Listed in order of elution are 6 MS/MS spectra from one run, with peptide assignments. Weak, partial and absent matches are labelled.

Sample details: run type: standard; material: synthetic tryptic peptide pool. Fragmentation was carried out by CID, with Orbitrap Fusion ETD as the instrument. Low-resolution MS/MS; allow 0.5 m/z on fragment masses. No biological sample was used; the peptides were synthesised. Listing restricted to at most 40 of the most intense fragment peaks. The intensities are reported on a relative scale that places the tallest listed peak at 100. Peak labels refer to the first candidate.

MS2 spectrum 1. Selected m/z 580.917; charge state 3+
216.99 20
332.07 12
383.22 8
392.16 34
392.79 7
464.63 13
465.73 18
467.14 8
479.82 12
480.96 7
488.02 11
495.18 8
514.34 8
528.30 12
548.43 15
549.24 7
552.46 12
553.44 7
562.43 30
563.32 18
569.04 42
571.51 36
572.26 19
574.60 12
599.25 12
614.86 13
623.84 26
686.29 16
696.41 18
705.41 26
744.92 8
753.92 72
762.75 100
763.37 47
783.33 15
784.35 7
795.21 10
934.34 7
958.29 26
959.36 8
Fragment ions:
mz,ion
216.99,b(2)
332.07,b(3)
383.22,y(3)
392.16,y(7)(2+)
464.63,y(8)-H2O(2+) or y(12)-H2O(3+)
467.14,a(4)
479.82,b(8)(2+)
495.18,b(4)
528.30,b(9)(2+)
571.51,b(10)(2+)
599.25,y(5)
623.84,y(11)(2+)
686.29,y(6)
696.41,y(12)-H2O(2+)
705.41,y(12)(2+)
753.92,y(13)-H2O(2+)
762.75,y(13)(2+)
783.33,y(7)
795.21,b(7)
958.29,b(8)
959.36,b(8) M+1
Best match: SEDYGKDYPSSENLH
Estimated confidence: firm
Runners-up: none
Calculated mass: 1739.7275 Da | Bond coverage: 8 of 14 | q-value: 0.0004

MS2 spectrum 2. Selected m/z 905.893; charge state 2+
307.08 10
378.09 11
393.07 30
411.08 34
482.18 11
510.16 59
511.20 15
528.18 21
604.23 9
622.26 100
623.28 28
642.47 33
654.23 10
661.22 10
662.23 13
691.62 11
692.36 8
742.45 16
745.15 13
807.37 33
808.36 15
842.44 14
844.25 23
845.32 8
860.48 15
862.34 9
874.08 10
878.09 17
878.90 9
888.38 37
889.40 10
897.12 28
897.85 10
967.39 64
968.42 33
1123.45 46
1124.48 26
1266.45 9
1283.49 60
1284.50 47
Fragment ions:
mz,ion
307.08,y(2)
378.09,y(3)
411.08,b(4)-H2O
510.16,b(5)-H2O
511.20,b(5)-H2O M+1
528.18,b(5)
604.23,y(5)-H2O
622.26,y(5)
623.28,y(5) M+1
642.47,y(11)(2+)
742.45,y(13)(2+)
745.15,b(7)
807.37,y(7)
808.36,y(7) M+1
844.25,b(8)
845.32,b(8) M+1
897.12,precursor-H2O(2+)
897.85,precursor-NH3(2+)
967.39,y(8)
968.42,y(8) M+1
1123.45,y(10)
1124.48,y(10) M+1
1266.45,y(11)-NH3
1283.49,y(11)
1284.50,y(11) M+1
Best match: C[Pyro-carbamidomethyl]PSTVC[Carbamidomethyl]GVC[Carbamidomethyl]GKPFAC[Carbamidomethyl]K
Estimated confidence: fair
Runners-up: none

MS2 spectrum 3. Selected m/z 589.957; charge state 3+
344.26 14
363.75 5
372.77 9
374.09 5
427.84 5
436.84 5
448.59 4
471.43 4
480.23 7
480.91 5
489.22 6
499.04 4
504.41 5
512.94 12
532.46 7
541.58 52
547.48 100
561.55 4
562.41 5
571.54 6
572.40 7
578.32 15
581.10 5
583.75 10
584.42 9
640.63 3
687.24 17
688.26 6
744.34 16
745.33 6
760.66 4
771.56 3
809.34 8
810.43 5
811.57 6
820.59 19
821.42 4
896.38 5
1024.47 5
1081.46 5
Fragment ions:
mz,ion
344.26,y(6)(2+)
372.77,y(7)(2+)
374.09,y(3)
436.84,y(8)(2+)
448.59,b(8)(2+)
480.23,y(9)(2+)
489.22,y(4)
512.94,b(9)(2+)
541.58,b(10)(2+)
547.48,y(14)(3+)
687.24,y(6)
688.26,y(6) M+1
744.34,y(7)
745.33,y(7) M+1
809.34,b(7)
820.59,y(14)(2+)
896.38,b(8)
1024.47,b(9)
1081.46,b(10)
Best match: GAPWHFLSQGPTDAQR
Estimated confidence: firm
Runners-up: none
Calculated mass: 1766.8489 Da | Bond coverage: 7 of 15 | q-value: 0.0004

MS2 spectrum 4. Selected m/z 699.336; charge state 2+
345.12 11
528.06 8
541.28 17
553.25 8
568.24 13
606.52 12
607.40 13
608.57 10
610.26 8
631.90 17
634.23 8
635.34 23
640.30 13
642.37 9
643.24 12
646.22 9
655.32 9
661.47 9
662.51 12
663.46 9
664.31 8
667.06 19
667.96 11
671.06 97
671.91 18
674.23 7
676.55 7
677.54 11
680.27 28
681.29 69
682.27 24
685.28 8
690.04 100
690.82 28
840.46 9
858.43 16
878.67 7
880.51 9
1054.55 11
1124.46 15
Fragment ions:
mz,ion
345.12,y(3)-H2O
690.04,precursor-H2O(2+)
880.51,y(8)
1124.46,y(10)
Best match: LC[Carbamidomethyl]DESGFLIESK
Estimated confidence: tentative
Runners-up: NKRENTSSLGYE (speculative)
The evidence is split between these peptides.

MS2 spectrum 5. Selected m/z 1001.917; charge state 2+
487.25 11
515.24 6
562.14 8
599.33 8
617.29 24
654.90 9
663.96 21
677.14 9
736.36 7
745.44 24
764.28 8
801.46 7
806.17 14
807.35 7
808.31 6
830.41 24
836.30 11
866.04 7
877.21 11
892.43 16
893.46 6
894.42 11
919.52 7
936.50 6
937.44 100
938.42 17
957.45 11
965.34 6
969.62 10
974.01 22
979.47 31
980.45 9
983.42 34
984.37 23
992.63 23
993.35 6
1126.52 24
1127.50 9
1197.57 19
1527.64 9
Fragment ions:
mz,ion
562.14,b(4)
599.33,y(10)(2+) or y(5)-H2O
617.29,y(5)
654.90,y(11)-H2O(2+)
663.96,y(11)(2+)
677.14,b(5)
745.44,y(6)
801.46,y(13)(2+)
806.17,b(6)
807.35,b(6) M+1
866.04,y(14)(2+)
877.21,b(7)
892.43,y(7)
893.46,y(7) M+1
979.47,y(8)
980.45,y(8) M+1
992.63,precursor-H2O(2+)
1126.52,y(9)
1127.50,y(9) M+1
1197.57,y(10)
Best match: C[Pyro-carbamidomethyl]EEC[Carbamidomethyl]DEAFSFKSNLQR
Estimated confidence: fair
Runners-up: none

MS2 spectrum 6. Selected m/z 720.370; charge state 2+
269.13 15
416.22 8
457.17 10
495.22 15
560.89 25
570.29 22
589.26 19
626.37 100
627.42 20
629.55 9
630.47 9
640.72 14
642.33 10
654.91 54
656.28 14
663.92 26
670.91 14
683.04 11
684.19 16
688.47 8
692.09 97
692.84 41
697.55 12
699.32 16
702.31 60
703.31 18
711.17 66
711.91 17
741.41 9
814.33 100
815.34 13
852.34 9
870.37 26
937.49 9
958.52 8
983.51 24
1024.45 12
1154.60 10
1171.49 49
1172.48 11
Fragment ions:
mz,ion
269.13,y(2)
416.22,y(3)
457.17,b(4)
560.89,y(9)(2+)
570.29,b(5)
626.37,y(5)
627.42,y(5) M+1
642.33,y(10)(2+)
654.91,b(11)(2+)
670.91,y(11)(2+)
699.32,b(6)
711.17,precursor-H2O(2+)
741.41,y(6)
814.33,b(7)
815.34,b(7) M+1
870.37,y(7)
983.51,y(8)
1024.45,b(9)
1171.49,b(10)
1172.48,b(10) M+1
Best match: VGYHLEDPLFHL
Estimated confidence: firm
Runners-up: none
Calculated mass: 1438.7245 Da | Bond coverage: 10 of 11 | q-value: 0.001